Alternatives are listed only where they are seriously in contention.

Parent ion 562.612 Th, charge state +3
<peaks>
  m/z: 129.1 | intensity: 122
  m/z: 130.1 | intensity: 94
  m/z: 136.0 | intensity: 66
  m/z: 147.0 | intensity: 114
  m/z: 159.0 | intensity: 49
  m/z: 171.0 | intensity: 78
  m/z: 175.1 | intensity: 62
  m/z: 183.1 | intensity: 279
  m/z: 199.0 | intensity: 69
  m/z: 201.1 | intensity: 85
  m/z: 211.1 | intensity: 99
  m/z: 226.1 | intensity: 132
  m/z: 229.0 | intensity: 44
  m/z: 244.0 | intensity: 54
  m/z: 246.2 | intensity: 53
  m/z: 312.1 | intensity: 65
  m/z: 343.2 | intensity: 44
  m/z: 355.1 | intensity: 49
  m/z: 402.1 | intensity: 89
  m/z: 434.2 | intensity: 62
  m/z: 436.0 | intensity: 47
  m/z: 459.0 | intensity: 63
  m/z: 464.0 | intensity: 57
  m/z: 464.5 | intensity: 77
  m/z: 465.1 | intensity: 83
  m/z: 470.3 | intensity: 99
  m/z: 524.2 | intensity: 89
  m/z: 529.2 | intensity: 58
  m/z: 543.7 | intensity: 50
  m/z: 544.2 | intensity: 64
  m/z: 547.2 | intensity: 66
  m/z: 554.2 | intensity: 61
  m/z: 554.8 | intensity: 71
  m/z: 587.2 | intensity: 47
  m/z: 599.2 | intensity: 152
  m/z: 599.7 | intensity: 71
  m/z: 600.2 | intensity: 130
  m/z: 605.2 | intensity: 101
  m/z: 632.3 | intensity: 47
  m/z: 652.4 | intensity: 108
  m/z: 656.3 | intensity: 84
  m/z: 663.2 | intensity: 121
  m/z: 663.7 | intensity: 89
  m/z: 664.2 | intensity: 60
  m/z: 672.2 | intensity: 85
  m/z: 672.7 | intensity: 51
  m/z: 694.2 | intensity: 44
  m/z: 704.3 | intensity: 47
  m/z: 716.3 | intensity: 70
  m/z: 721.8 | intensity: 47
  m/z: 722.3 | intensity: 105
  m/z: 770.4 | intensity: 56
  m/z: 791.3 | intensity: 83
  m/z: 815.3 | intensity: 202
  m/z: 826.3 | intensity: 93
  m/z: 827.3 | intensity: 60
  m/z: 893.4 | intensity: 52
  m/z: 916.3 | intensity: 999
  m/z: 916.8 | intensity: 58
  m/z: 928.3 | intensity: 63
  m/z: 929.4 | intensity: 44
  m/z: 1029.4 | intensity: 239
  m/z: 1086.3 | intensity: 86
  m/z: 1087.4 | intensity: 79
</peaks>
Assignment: GSVVEQGTHDELMGVK, confident, 99%
Modifications: none; Elemental formula: C70H116N20O26S; Calculated mass: 1684.8090 Da; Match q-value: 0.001; Protein: Cyclic nucleotide-regulated ABC bacteriocin/lantibiotic exporters (Tery_1352, Q116A9)
Marked peaks: 147.0 y1, 246.2 y2, 434.2 y4, 547.2 y5, 791.3 y7, 928.3 y8, 465.1 y8++, 1029.4 y9, 1086.3 y10, 672.2 y12++, 722.3 y13++, 815.3 y15++, 244.0 b3, 343.2 b4, 770.4 b15++, 129.1 y1-H2O, 529.2 y5-H2O, 663.2 y12-H2O++, 226.1 b3-H2O, 929.4 y8 isotope

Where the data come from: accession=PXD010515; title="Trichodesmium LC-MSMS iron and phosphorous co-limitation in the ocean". organism=Trichodesmium erythraeum IMS101. Recorded for this sample: strain: IMS101. Cleaved with trypsin. Data acquired on Orbitrap Fusion. Fragment masses are of low resolution, good to about 0.5 m/z.